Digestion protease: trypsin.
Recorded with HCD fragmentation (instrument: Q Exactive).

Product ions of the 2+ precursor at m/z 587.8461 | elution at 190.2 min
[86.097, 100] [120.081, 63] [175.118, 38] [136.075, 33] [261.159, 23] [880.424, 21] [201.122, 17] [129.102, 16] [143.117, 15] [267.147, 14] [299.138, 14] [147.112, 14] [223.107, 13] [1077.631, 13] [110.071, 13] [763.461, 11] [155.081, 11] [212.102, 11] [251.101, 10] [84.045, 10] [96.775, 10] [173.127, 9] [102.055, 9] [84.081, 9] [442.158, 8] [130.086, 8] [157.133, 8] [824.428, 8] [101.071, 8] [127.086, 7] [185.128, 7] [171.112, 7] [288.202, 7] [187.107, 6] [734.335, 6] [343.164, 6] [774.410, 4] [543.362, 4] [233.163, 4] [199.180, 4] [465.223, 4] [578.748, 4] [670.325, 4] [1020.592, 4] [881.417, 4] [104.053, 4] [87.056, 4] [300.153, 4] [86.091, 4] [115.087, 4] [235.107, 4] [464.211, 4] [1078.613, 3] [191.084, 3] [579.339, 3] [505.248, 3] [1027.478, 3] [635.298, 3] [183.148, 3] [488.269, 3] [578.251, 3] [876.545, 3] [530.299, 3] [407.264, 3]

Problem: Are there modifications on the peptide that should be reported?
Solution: No.

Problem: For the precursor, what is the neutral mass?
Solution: It comes to 1173.678 Da, via (m/z − 1.00728) × 2.

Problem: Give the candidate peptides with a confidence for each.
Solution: PGGSITAALFLK (very high, 99%)

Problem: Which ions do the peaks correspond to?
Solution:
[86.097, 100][immonium L/I] [120.081, 63][immonium F] [175.118, 38][?] [136.075, 33][?] [261.159, 23][?] [880.424, 21][?] [201.122, 17][?] [129.102, 16][y1-H2O] [143.117, 15][?] [267.147, 14][?] [299.138, 14][b4] [147.112, 14][y1] [223.107, 13][?] [1077.631, 13][y11] [110.071, 13][?] [763.461, 11][y7] [155.081, 11][b2] [212.102, 11][b3] [251.101, 10][?] [84.045, 10][?] [96.775, 10][?] [173.127, 9][?] [102.055, 9][?] [84.081, 9][immonium K-NH3] [442.158, 8][?] [130.086, 8][y1-NH3] [157.133, 8][?] [824.428, 8][?] [101.071, 8][?] [127.086, 7][a2] [185.128, 7][?] [171.112, 7][?] [288.202, 7][?] [187.107, 6][?] [734.335, 6][?] [343.164, 6][?] [774.410, 4][?] [543.362, 4][?] [233.163, 4][?] [199.180, 4][?] [465.223, 4][?] [578.748, 4][?] [670.325, 4][?] [1020.592, 4][y10] [881.417, 4][?] [104.053, 4][?] [87.056, 4][?] [300.153, 4][?] [86.091, 4][?] [115.087, 4][?] [235.107, 4][?] [464.211, 4][?] [1078.613, 3][?] [191.084, 3][?] [579.339, 3][precursor-NH3²⁺] [505.248, 3][?] [1027.478, 3][?] [635.298, 3][?] [183.148, 3][?] [488.269, 3][?] [578.251, 3][?] [876.545, 3][y8] [530.299, 3][?] [407.264, 3][y3]